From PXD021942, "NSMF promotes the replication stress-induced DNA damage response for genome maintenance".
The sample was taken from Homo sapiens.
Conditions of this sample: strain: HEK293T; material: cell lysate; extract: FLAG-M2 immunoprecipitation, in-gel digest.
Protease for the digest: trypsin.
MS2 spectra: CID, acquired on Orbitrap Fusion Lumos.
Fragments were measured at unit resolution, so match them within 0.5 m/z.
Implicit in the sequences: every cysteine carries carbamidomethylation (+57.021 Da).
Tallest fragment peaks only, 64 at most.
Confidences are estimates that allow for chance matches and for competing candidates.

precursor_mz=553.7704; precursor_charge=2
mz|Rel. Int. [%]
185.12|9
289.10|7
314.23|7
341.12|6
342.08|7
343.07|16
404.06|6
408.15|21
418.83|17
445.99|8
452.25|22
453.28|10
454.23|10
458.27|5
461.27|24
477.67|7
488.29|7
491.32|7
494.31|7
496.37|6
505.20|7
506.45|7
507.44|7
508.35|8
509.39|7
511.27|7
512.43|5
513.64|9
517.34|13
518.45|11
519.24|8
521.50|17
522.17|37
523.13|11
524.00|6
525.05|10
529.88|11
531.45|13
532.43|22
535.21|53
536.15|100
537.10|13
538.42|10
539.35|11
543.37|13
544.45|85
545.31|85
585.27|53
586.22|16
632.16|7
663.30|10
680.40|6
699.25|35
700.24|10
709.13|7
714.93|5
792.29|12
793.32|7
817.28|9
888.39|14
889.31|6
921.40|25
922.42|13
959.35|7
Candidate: AIEEQM(ox)VAAK at M+1 [0.90]
Modifications: oxidation on M6; Formula: C46H80N12O17S; Theoretical neutral mass: 1104.5485 Da; Intensity explained: 28%; Bond coverage: 7 of 9; Source protein: RNA cytidine acetyltransferase (NAT10, Q9H0A0); Protein positions: 913-922; Protein's organism: Homo sapiens; Observed mass: 1105.526 Da (M+1 peak); Order taken from the database: A1-I2, M6-V7
Identified fragments: {"y3+": 289.10, "y5+": 535.21, "y6+": 663.30, "y7+": 792.29, "y8+": 921.40, "y8++": 461.27, "b2+": 185.12, "b3+": 314.23, "b7+": 817.28, "b8+": 888.39, "b9+": 959.35, "precursor-H2O++": 544.45, "y7+ 13C": 793.32, "b8+ 13C": 889.31, "y8+ 13C": 922.42}